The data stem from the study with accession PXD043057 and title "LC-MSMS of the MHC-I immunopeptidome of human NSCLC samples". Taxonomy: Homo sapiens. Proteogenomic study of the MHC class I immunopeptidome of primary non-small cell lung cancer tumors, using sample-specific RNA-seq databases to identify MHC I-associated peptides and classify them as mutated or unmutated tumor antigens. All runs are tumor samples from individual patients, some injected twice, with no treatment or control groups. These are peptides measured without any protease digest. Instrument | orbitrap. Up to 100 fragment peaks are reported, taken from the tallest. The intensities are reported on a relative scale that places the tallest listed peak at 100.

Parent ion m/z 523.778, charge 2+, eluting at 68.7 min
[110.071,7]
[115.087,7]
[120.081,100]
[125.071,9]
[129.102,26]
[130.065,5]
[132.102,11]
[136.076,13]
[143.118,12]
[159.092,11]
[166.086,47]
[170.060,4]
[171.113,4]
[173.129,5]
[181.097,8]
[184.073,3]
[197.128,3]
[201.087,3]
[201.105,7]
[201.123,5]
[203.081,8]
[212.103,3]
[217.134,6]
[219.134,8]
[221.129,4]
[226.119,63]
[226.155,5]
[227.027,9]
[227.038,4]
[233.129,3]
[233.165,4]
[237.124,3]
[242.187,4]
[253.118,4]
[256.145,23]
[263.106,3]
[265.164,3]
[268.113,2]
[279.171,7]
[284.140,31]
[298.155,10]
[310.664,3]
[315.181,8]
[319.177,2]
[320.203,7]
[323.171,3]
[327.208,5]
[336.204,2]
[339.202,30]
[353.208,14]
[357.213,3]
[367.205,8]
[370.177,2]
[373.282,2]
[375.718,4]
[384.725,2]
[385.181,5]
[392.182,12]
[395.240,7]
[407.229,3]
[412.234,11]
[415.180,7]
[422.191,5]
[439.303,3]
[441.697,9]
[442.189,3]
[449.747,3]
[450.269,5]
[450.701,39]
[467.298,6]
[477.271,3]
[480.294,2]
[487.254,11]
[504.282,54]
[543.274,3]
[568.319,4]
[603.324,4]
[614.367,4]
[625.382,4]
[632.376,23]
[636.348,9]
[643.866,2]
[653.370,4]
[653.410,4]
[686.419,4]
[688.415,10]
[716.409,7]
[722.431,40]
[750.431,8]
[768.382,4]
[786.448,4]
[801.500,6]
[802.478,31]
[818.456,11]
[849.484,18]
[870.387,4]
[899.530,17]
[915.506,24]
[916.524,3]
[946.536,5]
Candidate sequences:
1) MPWKPQLF [almost certain]
Calculated monoisotopic mass: 1045.5419 Da | Intensity explained: 36% | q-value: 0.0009 | Organism: Homo sapiens | Measured neutral mass: 1045.541 Da | Residues whose order the peaks leave open: none
Interpreted peaks: 120.08 imm F, 159.09 imm W, 166.09 y1, 201.11 a2, 279.17 y2, 339.20 int(PQL), 407.23 y3, 412.23 int(PWK), 415.18 b3, 449.75 y7-NH3²⁺, 467.30 int(KPQL), 487.25 y4-NH3, 504.28 y4, 543.27 b4, 632.38 y5, 750.43 int(PWKPQL), 768.38 b6, 818.46 y6, 915.51 y7